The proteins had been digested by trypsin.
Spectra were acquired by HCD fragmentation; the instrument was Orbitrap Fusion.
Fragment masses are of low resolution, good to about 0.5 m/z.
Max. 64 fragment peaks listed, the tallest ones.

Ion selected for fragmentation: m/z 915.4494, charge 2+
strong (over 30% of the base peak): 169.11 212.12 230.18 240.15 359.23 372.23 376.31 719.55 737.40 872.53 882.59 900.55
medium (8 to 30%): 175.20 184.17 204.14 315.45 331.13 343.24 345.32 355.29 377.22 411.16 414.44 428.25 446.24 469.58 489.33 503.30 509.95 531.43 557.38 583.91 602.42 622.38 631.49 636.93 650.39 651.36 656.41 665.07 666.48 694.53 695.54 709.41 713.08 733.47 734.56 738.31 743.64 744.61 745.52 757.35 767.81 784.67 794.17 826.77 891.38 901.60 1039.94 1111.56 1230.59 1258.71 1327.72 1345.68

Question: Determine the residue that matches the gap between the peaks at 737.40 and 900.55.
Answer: A gap of 163.15 fits tyrosine (Y), residue mass 163.06.

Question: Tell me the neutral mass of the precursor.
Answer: In daltons, 1828.884, from (m/z − 1.00728) × 2.

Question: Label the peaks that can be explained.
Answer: {"204.14": "y2", "372.23": "y4", "719.55": "y7", "1327.72": "y12", "359.23": "b1", "446.24": "b2", "503.30": "b3", "650.39": "b4", "737.40": "b5", "900.55": "b6", "1111.56": "b8", "1258.71": "b9", "1345.68": "b10", "428.25": "b2-H2O", "882.59": "b6-H2O", "622.38": "a4", "709.41": "a5", "872.53": "a6", "651.36": "b4 iso1", "738.31": "b5 iso1", "901.60": "b6 iso1"}

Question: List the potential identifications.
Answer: (tmt)-ESGFSYPNFSLPAAN, probability 0.99

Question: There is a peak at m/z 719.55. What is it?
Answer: m/z 719.55 is y7: the last 7 residues (FSLPAAN), charge 1+.

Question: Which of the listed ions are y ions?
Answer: y2, y4, y7 and y12.